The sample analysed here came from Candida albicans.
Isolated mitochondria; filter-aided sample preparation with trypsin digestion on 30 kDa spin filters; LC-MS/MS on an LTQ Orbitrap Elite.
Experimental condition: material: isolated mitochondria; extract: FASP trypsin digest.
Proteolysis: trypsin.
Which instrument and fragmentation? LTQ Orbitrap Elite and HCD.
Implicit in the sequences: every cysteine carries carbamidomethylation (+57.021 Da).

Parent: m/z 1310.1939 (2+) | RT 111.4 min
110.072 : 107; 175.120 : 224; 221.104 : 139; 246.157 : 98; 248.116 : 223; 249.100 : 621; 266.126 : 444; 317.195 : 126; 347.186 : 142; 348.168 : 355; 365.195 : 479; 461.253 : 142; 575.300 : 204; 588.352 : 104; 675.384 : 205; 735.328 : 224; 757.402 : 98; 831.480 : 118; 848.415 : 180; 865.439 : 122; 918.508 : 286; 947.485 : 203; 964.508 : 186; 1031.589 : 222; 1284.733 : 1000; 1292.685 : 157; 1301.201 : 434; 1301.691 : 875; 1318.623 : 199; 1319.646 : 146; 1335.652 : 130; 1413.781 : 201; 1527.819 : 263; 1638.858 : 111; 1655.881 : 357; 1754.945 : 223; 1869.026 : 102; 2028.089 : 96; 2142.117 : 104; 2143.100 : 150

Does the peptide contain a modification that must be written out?
None to report.

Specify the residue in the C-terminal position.
Arginine (R).

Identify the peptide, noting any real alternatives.
QHVLNCLVQNEPGVLSGVSGTLAAR
Chance of being right: 0.99

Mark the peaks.
* 110.072 = Imm-H
* 175.120 = y1
* 246.157 = y2
* 248.116 = b2-H2O
* 249.100 = b2-NH3
* 266.126 = b2
* 317.195 = y3
* 347.186 = b3-H2O
* 348.168 = b3-NH3
* 365.195 = b3
* 461.253 = b4-NH3
* 575.300 = b5-NH3
* 588.352 = y6
* 675.384 = y7
* 735.328 = b6-NH3
* 831.480 = y9
* 848.415 = b7-NH3
* 865.439 = b7
* 918.508 = y10
* 947.485 = b8-NH3
* 964.508 = b8
* 1031.589 = y11
* 1284.733 = y14
* 1301.201 = prec-H2O^2+
* 1301.691 = prec-NH3^2+
* 1318.623 = b11-NH3
* 1335.652 = b11
* 1413.781 = y15
* 1527.819 = y16
* 1638.858 = y17-NH3
* 1655.881 = y17
* 1754.945 = y18
* 2028.089 = y20
* 2142.117 = y21

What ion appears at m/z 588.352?
At m/z 588.352: y6, corresponding to the last 6 residues (GTLAAR), charge 1+.

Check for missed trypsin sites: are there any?
None present.

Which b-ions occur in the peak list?
b2, b3, b7, b8 and b11.